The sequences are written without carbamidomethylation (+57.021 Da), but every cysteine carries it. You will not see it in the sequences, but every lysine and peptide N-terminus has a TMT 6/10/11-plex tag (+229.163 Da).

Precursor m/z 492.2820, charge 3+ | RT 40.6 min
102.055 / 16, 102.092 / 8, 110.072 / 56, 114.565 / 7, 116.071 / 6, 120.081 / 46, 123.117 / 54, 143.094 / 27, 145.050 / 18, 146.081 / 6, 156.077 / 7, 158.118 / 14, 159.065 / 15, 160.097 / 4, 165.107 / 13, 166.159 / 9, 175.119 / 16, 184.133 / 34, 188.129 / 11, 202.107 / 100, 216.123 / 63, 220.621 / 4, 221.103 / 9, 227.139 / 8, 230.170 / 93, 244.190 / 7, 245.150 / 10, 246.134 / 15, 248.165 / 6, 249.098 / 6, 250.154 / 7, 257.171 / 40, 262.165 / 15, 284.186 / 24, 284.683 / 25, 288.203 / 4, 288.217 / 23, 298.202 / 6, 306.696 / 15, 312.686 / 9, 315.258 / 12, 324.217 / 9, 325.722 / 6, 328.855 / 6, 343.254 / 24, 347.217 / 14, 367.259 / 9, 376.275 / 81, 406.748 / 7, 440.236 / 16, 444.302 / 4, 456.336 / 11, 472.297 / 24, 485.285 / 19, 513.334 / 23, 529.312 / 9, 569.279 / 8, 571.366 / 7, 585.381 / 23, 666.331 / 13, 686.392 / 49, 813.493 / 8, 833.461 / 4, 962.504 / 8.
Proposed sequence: LEVDFEHK (confidence 0.99)
Elemental formula: C62[13C]8H109N13[15N]2O19 | Precursor error: +0.6 ppm | Explained intensity: 40% | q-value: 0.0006 | From protein: Filamin-A-interacting protein 1 (Filip1, Q9CS72) | Observed mass: 1473.824 Da | Order taken from the database: none
Fragment matches: imm(E) (102.055), imm(H) (110.072), imm(F) (120.081), whole tag (230.170), y2(2+) (257.171), y3-18(2+) (312.686), a1 (315.258), b1 (343.254), y1 (376.275), a2 (444.302), b2 (472.297), y2 (513.334), b3 (571.366), b4 (686.392), b5 (833.461), b6 (962.504)

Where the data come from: The sample comes from Mus musculus. Experimental condition: strain: C57BL/6 background; material: tibialis anterior muscle; health: mixed: healthy and Duchenne muscular dystrophy models; multiplexed genotypes: wild type, mdx, mdx52 (3 mice each); fraction: IEF fraction 58. Proteolytic enzyme: trypsin. Spectra from Q Exactive, fragmentation method HCD.